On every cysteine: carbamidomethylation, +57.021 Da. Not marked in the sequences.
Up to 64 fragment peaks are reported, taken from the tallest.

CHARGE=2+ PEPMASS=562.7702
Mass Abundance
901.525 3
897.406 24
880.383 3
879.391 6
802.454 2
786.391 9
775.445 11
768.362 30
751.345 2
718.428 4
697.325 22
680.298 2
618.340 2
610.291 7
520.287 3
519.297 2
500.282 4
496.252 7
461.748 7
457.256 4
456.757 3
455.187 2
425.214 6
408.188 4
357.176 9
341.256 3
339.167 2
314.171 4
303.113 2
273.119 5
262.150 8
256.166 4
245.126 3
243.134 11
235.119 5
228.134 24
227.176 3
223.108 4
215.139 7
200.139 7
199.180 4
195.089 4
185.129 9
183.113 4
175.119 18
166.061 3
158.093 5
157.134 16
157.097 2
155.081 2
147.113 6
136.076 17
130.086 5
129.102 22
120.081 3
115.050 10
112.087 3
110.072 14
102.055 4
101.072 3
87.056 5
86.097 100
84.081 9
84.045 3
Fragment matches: 84.045 = imm(E-H2O); 86.097 = imm(L/I); 87.056 = a1; 102.055 = imm(E); 112.087 = imm(R-NH3); 115.050 = b1; 136.076 = imm(Y); 158.093 = y1-NH3; 175.119 = y1; 200.139 = a2; 215.139 = IE-CO internal; 228.134 = b2; 243.134 = IE internal; 245.126 = y2-NH3; 262.150 = y2; 273.119 = ASN internal; 314.171 = IEA internal; 339.167 = b3-H2O; 357.176 = b3; 408.188 = y3-NH3; 425.214 = y3; 496.252 = y4; 610.291 = y5; 680.298 = y6-NH3; 697.325 = y6; 768.362 = y7; 879.391 = y8-H2O; 880.383 = y8-NH3; 897.406 = y8
Interpretation: [+43.0058]-AIEASNAYSR
Estimated probability: 99%
Close rivals: none
PTMs: carbamylation on the N-terminus; Chemical formula: C46H73N15O18; Precursor mass error: +0.0 ppm; Intensity explained: 66%; Backbone bonds with an ion: 9 of 9; Residues the ladder does not order: none

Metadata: The sample was prepared from Homo sapiens. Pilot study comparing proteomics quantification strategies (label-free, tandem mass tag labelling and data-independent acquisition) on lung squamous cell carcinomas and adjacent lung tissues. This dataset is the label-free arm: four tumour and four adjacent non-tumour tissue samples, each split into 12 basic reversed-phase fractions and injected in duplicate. Experimental condition: material: lung tissue; clinical group: adjacent non-tumor lung; method: label-free LC-MS/MS, Q Exactive, basic reversed-phase fractionation; fraction: bRPLC fraction 02. Digestion of the proteins employed trypsin. Fragmentation by HCD.